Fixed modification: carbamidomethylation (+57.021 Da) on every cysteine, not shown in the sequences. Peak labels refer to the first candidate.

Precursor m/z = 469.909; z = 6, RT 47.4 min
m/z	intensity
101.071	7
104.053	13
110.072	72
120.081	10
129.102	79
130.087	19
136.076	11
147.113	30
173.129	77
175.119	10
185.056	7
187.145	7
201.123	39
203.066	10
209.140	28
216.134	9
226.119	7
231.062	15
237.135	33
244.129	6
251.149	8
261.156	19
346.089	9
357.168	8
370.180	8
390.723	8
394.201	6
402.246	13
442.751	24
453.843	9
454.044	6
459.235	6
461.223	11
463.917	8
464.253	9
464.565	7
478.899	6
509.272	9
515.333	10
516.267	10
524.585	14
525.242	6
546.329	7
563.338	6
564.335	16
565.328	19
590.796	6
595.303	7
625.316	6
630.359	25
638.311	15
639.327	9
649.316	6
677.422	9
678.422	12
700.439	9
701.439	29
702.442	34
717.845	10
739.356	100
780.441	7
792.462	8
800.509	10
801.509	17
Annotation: 147.113 [y1 +K]; 546.329 [y5]; 780.441 [y7 +PH]; 390.723 [y7(2+)]; 649.316 [y11(2+)]; 717.845 [y12(2+) +H]; 478.899 [y12(3+)]; 524.585 [y13(3+) +H]; 595.303 [y15(3+) +VI]; 216.134 [b2 +SK]; 442.751 [b8(2+)]; 516.267 [b9(2+) +M[Oxidation]]; 129.102 [y1-18]; 130.087 [y1-17]; 459.235 [internal TSNR]; 101.071 [imm. Q]; 104.053 [imm. M]; 110.072 [imm. H]
Candidates:
#1 SKTSNRPLM[Oxidation]VIHHLDECPHSQALK (confidence 0.90)
PTMs: oxidation on M9; Monoisotopic mass: 2813.4065 Da; Cleavages seen: 9 of 23; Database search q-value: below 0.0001; Protein: Anterior gradient protein 2 homolog (Agr2, O88312); Species: Mus musculus; Residues whose order the peaks leave open: S1-K2, T3-L8, V10-I11, L14-C17, P18-H19, S20-L23

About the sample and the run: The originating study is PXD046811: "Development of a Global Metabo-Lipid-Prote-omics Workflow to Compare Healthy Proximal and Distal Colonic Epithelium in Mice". This sample is of Mus musculus origin. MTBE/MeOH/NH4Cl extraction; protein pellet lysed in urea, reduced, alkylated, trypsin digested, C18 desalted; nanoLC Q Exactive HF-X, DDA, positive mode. Experimental condition: genotype: wild type; health: healthy. Protease: trypsin. Peptides were fragmented with HCD and the spectra were recorded on Q Exactive HF-X.